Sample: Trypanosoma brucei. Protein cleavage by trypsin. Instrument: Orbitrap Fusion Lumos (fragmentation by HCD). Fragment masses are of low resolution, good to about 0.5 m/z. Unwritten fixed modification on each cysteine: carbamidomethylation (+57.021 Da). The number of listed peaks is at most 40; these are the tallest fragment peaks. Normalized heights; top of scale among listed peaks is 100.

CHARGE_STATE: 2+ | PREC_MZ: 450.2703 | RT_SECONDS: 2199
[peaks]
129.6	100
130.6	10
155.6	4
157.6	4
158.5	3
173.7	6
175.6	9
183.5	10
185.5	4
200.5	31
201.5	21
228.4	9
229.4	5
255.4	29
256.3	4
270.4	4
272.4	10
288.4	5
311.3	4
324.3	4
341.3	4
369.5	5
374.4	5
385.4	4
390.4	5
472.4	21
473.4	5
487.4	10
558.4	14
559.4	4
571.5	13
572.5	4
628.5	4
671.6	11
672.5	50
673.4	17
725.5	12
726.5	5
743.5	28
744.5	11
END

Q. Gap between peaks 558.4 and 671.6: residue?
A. Observed difference: 113.2. Matching residue: leucine or isoleucine (L/I). Residue mass: 113.1.

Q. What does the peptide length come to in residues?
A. Peptide length = 8 residues.

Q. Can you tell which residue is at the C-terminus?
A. Arginine (R)

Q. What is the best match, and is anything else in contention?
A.
1. EVLALQAR, strong, 90%
2. AGVLMRPR, very weak, 10%

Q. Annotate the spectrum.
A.
m/z 324.3: b3-H2O
m/z 374.4: y3
m/z 385.4: a4
m/z 487.4: y4
m/z 558.4: y5
m/z 559.4: y5 iso1
m/z 671.6: y6
m/z 725.5: b7
m/z 726.5: b7 iso1

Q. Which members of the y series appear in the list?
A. y3, y4, y5 and y6.

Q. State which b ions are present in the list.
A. b7.